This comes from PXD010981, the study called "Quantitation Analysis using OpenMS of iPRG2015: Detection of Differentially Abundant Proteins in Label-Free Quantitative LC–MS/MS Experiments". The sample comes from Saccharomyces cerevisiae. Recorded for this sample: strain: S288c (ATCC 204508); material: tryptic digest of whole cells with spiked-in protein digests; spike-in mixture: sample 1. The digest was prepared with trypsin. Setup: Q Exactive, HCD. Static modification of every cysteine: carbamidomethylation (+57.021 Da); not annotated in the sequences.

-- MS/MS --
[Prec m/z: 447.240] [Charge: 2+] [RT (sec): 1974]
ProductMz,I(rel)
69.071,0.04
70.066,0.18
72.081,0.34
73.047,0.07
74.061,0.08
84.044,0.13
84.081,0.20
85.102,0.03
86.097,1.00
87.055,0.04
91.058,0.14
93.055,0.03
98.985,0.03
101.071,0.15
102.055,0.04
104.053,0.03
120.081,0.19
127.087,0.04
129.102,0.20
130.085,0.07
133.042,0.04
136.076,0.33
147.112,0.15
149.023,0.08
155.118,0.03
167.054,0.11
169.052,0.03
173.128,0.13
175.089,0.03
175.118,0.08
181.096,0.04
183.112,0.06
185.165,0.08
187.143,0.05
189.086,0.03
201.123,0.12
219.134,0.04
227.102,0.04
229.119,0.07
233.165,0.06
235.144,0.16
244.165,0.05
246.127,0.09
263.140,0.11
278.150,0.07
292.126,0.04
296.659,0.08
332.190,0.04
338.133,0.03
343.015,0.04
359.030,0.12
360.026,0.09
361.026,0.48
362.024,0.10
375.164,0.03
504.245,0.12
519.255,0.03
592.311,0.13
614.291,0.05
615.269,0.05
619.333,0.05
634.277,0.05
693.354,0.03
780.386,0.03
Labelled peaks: 147.11 y1 +K, 332.19 y3 +NA, 592.31 y5 +PY, 296.66 y5++, 693.35 y6 +T, 780.39 y7 +S, 201.12 b2 +IS, 129.10 y1-H2O, 130.09 y1-NH3, 183.11 b2-H2O, 173.13 a2, 375.16 int(PYN), 70.07 immonium P, 74.06 immonium T, 84.08 immonium K-NH3, 86.10 immonium L/I, 87.06 immonium N, 136.08 immonium Y
Proposed peptide: ISTPYNAK
Probability: 0.99
Elemental formula: C40H64N10O13
Protein: Serine/threonine-protein kinase STE20 (STE20, Q03497)
Protein positions: 337-344
Precursor neutral mass: 892.465 Da